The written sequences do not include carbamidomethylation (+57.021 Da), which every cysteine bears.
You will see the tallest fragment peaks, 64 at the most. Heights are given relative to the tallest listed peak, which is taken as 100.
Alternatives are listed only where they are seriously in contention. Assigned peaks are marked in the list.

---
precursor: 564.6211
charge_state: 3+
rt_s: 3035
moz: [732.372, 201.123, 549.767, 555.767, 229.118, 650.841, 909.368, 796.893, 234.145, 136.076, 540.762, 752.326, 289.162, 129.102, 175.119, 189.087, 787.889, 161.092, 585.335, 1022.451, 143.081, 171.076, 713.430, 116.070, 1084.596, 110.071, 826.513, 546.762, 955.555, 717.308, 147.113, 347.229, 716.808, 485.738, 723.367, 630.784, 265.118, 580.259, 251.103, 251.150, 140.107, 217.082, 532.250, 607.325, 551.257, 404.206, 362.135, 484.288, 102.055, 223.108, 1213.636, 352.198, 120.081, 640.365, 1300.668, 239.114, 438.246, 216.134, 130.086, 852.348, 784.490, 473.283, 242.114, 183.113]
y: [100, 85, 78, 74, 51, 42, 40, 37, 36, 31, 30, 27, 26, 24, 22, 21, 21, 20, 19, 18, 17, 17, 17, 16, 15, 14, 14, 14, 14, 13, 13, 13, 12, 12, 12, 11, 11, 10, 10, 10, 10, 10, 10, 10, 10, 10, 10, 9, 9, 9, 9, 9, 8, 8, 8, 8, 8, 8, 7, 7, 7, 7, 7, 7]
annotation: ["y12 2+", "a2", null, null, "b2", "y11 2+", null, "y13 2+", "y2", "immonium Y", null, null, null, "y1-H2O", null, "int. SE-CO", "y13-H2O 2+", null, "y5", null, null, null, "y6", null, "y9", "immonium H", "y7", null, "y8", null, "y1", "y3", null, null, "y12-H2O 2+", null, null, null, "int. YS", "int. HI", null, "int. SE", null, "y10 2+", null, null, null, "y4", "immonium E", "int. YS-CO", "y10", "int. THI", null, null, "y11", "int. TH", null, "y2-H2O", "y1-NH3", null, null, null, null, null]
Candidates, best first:
  VEYSEEELKTHISK, probability 0.99
Mods: none
Molecular formula: C74H118N18O27
Theoretical neutral mass: 1690.8414 Da
Mass error: +0.1 ppm
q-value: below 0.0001
Organism: Homo sapiens
Order taken from the database: none

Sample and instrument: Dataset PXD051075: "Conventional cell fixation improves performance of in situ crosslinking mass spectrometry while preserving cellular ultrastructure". The study covers Escherichia coli and Homo sapiens. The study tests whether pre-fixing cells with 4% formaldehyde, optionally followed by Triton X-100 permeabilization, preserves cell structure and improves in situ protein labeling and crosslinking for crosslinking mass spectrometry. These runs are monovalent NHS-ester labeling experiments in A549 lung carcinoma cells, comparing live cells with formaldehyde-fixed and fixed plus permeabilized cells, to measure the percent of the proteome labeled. The sample: strain: A549; material: cells; treatment: 4% formaldehyde fixation; dose: 1 mM labeling reagent; time: 30 min labeling; medium: Ham's F-12K with 10% FBS. Cleavage enzyme: trypsin. MS/MS on Orbitrap Eclipse, fragmentation by HCD.